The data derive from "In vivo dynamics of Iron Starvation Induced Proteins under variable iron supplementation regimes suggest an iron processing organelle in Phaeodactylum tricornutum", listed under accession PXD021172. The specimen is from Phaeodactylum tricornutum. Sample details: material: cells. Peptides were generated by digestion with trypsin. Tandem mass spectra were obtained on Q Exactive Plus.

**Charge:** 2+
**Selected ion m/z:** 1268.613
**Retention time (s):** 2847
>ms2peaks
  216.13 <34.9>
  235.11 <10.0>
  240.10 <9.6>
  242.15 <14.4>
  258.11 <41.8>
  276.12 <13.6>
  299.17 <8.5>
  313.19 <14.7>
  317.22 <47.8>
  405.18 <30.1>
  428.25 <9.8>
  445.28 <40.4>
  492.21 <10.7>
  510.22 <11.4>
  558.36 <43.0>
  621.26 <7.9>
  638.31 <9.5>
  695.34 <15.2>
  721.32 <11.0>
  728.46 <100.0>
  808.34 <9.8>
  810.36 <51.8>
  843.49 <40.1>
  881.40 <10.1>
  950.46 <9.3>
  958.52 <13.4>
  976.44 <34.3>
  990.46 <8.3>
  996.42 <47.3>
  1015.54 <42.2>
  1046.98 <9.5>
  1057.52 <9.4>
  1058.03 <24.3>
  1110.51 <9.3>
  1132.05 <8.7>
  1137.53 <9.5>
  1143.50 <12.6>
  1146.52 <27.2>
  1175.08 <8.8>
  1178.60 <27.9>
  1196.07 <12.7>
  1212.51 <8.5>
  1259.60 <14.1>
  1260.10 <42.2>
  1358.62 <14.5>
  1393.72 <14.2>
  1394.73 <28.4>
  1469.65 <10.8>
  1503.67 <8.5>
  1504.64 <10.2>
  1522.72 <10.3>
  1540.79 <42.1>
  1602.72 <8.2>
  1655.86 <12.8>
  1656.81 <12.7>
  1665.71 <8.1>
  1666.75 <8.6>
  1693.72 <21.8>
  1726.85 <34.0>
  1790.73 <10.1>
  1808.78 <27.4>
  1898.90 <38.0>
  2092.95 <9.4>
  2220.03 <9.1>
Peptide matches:
1. STSFSKGDADFSKYGDDGILQAVK (prob. 99%)
PTMs: none
Elemental formula: C111H170N28O40
Cleavages seen: 17 of 23
Organism: Phaeodactylum tricornutum
Neutral mass: 2535.211 Da
Fragment ions: int(SK) at 216.13, int(SF) at 235.11, int(LQ) at 242.15, b3-H2O+ at 258.11, b3+ at 276.12, int(QAV) at 299.17, int(LQA) at 313.19, y3+ at 317.22, b4-H2O+ at 405.18, y4-NH3+ at 428.25, y4+ at 445.28, b5-H2O+ at 492.21, b5+ at 510.22, y5+ at 558.36, b6+ at 638.31, b7+ at 695.34, y7+ at 728.46, b8+ at 810.36, y8+ at 843.49, b9+ at 881.40, y9+ at 958.52, b10+ at 996.42, y10+ at 1015.54, y20++ at 1057.52, b21++ at 1110.51, b22-NH3++ at 1137.53, b11+ at 1143.50, y11+ at 1178.60, b12-H2O+ at 1212.51, parent-H2O++ at 1259.60, parent-NH3++ at 1260.10, b13+ at 1358.62, y13+ at 1393.72, b14-H2O+ at 1503.67, b14-NH3+ at 1504.64, y14+ at 1540.79, b16+ at 1693.72, y16+ at 1726.85, b17-H2O+ at 1790.73, b17+ at 1808.78, y18+ at 1898.90, b21+ at 2220.03